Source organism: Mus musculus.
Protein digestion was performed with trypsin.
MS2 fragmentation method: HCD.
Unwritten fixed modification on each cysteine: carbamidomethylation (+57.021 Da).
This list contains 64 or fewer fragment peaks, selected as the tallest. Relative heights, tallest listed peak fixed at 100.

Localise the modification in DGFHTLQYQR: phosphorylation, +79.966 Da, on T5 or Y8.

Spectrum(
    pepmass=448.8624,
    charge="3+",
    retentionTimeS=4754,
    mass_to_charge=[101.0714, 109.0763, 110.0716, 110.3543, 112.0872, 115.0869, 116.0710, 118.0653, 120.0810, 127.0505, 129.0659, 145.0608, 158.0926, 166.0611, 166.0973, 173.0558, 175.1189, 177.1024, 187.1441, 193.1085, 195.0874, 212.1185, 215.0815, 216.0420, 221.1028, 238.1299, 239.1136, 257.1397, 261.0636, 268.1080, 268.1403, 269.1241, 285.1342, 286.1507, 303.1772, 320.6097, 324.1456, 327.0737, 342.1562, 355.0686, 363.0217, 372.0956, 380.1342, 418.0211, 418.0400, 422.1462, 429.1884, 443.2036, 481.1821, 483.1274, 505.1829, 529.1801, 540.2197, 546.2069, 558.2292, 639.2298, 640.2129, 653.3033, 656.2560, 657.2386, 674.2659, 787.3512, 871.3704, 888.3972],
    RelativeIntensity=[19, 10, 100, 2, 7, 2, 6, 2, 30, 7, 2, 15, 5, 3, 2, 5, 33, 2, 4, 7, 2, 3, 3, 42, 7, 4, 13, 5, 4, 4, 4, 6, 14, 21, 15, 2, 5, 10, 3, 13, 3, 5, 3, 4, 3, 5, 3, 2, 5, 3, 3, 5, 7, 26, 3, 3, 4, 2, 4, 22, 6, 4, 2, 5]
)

y3 at 546.2069, y4 at 674.2659 and y5 at 787.3512 will fit Y8 but will not fit T5. The modification is assigned to Y8: DGFHTLQY[Phospho]QR.

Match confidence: very high
Ions assigned: 101.0714 = imm. Q; 110.0716 = imm. H; 112.0872 = imm. R-NH3; 120.0810 = imm. F; 145.0608 = a2; 158.0926 = y1-NH3; 173.0558 = b2; 175.1189 = y1; 216.0420 = imm. Y(ph); 221.1028 = int(HT-H2O); 239.1136 = int(HT); 257.1397 = int(FH-CO); 285.1342 = int(FH); 286.1507 = y2-NH3; 303.1772 = y2; 342.1562 = int(GFH); 372.0956 = int(QY[Phospho]); 443.2036 = int(GFHT); 529.1801 = y3-NH3; 540.2197 = b5-H2O; 546.2069 = y3; 558.2292 = b5; 653.3033 = b6-H2O; 656.2560 = y4-H2O; 657.2386 = y4-NH3; 674.2659 = y4; 787.3512 = y5; 871.3704 = y6-NH3; 888.3972 = y6